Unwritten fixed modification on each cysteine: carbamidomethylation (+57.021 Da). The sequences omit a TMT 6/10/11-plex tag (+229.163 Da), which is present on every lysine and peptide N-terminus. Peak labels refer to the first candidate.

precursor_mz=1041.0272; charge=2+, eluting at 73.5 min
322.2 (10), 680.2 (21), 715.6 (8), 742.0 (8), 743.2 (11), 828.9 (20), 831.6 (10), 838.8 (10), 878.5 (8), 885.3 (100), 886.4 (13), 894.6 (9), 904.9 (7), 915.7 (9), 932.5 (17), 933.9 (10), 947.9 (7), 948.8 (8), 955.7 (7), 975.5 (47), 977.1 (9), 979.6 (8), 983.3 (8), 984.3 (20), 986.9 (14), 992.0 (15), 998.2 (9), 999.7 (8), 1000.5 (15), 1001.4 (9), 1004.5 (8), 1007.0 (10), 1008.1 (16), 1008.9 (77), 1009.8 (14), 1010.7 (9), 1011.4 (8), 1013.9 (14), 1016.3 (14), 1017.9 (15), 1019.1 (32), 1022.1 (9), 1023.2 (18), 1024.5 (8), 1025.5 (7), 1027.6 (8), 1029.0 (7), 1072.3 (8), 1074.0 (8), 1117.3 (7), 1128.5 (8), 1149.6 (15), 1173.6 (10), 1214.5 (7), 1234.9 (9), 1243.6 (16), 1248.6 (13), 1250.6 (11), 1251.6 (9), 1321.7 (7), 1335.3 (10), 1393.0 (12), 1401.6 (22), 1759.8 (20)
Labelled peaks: 322.2 = y2, 680.2 = y5, 1149.6 = y9, 1248.6 = y10, 932.5 = b6, 1173.6 = b8, 1401.6 = b10, 1759.8 = b13
Top hit: TTNTWVLQLDNEDFR
Est. probability: 0.90
Modified residues: only the fixed ones | Chemical formula: C89[13C]4H142N23[15N]O30 | Monoisotopic mass: 2080.0428 Da | Error: -1.4 ppm | Share of listed intensity explained: 14% | Cleavages seen: 5 of 14 | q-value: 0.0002 | Residues whose order the peaks leave open: T1-W5, L7-Q8, L9-D10, N11-D13, F14-R15

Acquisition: Source organism: Sus scrofa domesticus. The sample: material: lung tissue; tmt mix: control and hydrogen sulfide inhalation lung samples; fraction: fraction 4. The protein sample was treated with trypsin for digestion. Mass spectrometer: Orbitrap Fusion Lumos. Fragmentation method: CID. Low-resolution MS/MS; allow 0.5 m/z on fragment masses.